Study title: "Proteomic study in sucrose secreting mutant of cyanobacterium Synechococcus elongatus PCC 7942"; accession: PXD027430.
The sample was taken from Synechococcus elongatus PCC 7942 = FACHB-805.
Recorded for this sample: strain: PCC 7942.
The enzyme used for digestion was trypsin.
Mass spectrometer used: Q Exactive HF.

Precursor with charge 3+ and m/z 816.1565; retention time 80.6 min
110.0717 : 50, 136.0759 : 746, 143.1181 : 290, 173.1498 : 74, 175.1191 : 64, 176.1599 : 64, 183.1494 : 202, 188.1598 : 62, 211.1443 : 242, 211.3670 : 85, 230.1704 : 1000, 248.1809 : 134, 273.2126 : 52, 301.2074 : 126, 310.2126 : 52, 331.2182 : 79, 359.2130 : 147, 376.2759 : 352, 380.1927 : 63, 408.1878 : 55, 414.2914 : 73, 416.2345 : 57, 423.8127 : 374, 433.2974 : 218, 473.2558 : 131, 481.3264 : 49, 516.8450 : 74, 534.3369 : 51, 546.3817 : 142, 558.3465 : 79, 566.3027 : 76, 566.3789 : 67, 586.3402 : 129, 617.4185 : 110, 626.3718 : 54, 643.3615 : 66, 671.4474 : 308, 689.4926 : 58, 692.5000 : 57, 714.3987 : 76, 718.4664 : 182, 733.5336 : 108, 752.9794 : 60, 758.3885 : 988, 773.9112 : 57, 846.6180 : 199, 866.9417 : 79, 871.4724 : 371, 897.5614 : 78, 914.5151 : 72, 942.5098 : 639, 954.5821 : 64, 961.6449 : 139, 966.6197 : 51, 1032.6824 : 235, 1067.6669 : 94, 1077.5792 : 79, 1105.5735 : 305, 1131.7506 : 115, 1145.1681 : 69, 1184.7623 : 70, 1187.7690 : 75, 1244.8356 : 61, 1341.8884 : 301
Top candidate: [TMT6plex]-EGGLGDLAYPLVADLK[TMT6plex]K[TMT6plex]
Chance of being right: 0.99
Mods: a TMT 6/10/11-plex tag on the N-terminus, a TMT 6/10/11-plex tag on K16 and a TMT 6/10/11-plex tag on K17
Elemental formula: C104[13C]12H191N22[15N]3O31
Calculated mass: 2445.4451 Da
Mass error: +1.0 ppm
Backbone bonds with an ion: 16 of 16
Matched peaks:
  136.0759 immonium Y
  183.1494 internal PL-CO
  211.1443 internal PL
  230.1704 cleaved tag
  310.2126 internal PLV
  331.2182 a1
  359.2130 b1
  376.2759 y1
  416.2345 b2
  423.8127 y3 2+
  473.2558 b3
  481.3264 y4 2+
  516.8450 y5 2+
  558.3465 a4
  566.3789 y6 2+
  586.3402 b4
  643.3615 b5
  671.4474 y8 2+
  733.5336 y2
  752.9794 y9 2+
  758.3885 b6
  846.6180 y3
  871.4724 b7
  914.5151 a8
  942.5098 b8
  961.6449 y4
  1032.6824 y5
  1077.5792 a9
  1105.5735 b9
  1131.7506 y6
  1244.8356 y7
  1341.8884 y8